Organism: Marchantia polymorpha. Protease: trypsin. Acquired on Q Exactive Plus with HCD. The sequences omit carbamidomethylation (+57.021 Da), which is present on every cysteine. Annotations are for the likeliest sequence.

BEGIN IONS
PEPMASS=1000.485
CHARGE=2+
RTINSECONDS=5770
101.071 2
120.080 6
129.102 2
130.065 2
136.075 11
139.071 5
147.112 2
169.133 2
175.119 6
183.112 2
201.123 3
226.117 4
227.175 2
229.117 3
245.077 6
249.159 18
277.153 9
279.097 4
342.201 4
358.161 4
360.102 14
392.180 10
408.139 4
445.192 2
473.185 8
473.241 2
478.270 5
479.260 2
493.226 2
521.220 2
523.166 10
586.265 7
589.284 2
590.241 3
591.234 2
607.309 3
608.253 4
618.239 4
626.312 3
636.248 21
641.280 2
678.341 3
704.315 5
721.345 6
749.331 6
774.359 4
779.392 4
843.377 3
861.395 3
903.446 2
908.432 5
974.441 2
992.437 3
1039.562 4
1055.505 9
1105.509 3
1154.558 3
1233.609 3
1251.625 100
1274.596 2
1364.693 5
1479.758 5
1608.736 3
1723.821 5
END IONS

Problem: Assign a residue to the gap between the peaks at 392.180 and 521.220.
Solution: It works out to 129.040, which fits glutamate (E) (residue mass 129.043).

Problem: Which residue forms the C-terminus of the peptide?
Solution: Lysine, written K.

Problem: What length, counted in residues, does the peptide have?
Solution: The peptide is 17 residues long.

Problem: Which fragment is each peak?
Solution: 147.112 is y1; 478.270 is y4; 607.309 is y5; 678.341 is y6; 779.392 is y7; 908.432 is y8; 1055.505 is y9; 1154.558 is y10; 1251.625 is y11; 626.312 is y11++; 1364.693 is y12; 1723.821 is y15; 277.153 is b2; 392.180 is b3; 521.220 is b4; 636.248 is b5; 749.331 is b6; 129.102 is y1-H2O; 1233.609 is y11-H2O; 618.239 is b5-H2O; 249.159 is a2; 493.226 is a4; 608.253 is a5; 201.123 is int(DI-CO); 229.117 is int(DI); 245.077 is int(DE); 279.097 is int(YD); 358.161 is int(EDI); 360.102 is int(DED); 408.139 is int(YDE); 473.185 is int(DEDI); 523.166 is int(YDED); 120.080 is F immonium; 136.075 is Y immonium

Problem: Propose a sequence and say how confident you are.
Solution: LYDEDIPVFETAESMLK (very strong)

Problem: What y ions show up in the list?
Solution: y1, y4, y5, y6, y7, y8, y9, y10, y11, y12 and y15.

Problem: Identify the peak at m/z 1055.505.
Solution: The ion y9 gives the peak at m/z 1055.505; it corresponds to the last 9 residues (FETAESMLK), charge 1+.